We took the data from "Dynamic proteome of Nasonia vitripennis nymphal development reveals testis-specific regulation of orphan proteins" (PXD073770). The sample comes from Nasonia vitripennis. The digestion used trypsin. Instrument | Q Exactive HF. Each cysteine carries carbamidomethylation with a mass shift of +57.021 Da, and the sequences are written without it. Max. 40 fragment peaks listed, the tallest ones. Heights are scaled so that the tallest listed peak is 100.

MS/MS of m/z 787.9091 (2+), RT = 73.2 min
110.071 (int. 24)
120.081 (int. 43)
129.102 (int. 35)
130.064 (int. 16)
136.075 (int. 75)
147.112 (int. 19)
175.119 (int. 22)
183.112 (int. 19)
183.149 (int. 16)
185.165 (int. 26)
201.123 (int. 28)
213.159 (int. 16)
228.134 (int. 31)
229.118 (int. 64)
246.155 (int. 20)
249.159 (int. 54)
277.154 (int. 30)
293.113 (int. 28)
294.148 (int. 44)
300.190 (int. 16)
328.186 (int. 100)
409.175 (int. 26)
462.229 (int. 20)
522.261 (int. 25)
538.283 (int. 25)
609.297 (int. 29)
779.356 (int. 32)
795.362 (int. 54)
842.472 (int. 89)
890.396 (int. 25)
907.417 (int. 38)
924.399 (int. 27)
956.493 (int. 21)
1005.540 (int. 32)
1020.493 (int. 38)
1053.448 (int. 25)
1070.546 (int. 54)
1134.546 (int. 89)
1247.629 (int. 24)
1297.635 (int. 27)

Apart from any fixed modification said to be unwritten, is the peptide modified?
Yes; oxidation on M12.

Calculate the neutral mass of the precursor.
Applying (m/z − 1.00728) × 2 yields 1573.804 Da.

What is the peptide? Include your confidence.
LDVINLQEQLDM[Oxidation]K, 0.99

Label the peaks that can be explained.
328.186,b3
1134.546,y9
229.118,b2
1070.546,y9-CH4SO
294.148,y2
907.417,y7
1020.493,y8
129.102,y1-H2O
779.356,y6
228.134,IN internal
201.123,a2
185.165,VI-CO internal
409.175,y3
890.396,y7-NH3
522.261,y4
538.283,b5-NH3
1247.629,y10
147.112,y1
213.159,VI internal
300.190,a3

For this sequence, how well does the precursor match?
That is an error of +0.9 ppm, since the calculated m/z is 787.9084.

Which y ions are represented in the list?
y1, y2, y3, y4, y6, y7, y8, y9 and y10.